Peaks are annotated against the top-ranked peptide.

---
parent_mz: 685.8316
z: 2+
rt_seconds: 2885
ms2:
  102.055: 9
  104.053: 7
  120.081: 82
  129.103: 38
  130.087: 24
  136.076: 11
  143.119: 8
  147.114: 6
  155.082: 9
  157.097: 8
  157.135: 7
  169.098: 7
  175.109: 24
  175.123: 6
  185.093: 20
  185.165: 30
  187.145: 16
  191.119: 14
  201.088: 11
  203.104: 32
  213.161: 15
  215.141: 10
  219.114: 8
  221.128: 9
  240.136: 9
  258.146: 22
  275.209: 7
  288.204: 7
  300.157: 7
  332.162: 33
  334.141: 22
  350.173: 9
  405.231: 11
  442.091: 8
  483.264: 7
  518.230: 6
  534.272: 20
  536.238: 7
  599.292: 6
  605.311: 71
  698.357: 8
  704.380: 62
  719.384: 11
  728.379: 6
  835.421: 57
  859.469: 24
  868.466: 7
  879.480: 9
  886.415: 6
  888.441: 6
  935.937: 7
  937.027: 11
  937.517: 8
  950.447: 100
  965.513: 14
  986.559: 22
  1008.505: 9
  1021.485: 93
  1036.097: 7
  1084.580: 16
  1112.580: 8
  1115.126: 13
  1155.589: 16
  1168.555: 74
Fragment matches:
- 405.231: y3 +MVR
- 534.272: y4 +E
- 605.311: y5 +A
- 704.380: y6 +V
- 835.421: y7 +M
- 950.447: y8 +D
- 1021.485: y9 +A
- 1168.555: y10 +F
- 203.104: b2 +TT
- 350.173: b3 +F
- 536.238: b5 +AD
- 185.093: b2-18
- 332.162: b3-18
- 518.230: b5-18
- 175.109: a2
- 191.119: internal FA-28
- 201.088: internal AE
- 219.114: internal FA
- 300.157: internal VAE
- 334.141: internal FAD
- 102.055: Imm-E
- 104.053: Imm-M
- 120.081: Imm-F
Leading candidate: TTFADMVAEMVR, confident, 99%
Modifications: none
Molecular formula: C58H95N15O19S2
Calculated mass: 1369.6370 Da
Error: +8.5 ppm
Explained intensity: 62%
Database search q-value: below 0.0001
Protein: GDP-mannose 4,6-dehydratase (gmd, Q72EX0)
Location: 346-357
Organism: Nitratidesulfovibrio vulgaris
Order not shown by the fragments: M10-R12

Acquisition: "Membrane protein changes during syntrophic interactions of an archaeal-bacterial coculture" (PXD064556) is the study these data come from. Organisms in this study: Nitratidesulfovibrio vulgaris str. Hildenborough and Methanococcus maripaludis S2. Stationary-phase cells pelleted, washed, sonicated in Tris; 100 µg protein reduced, alkylated and trypsin-digested by protein aggregation capture; peptides analysed by EASY nanoLC1000 with Orbitrap Exploris 480 MS/MS, label-free. Sample details: material: whole cells; medium: CCMA medium, anaerobic, 37 °C; time: stationary phase. Proteins were proteolysed with trypsin. Instrument used: Orbitrap Exploris 480. Fragmentation used: HCD.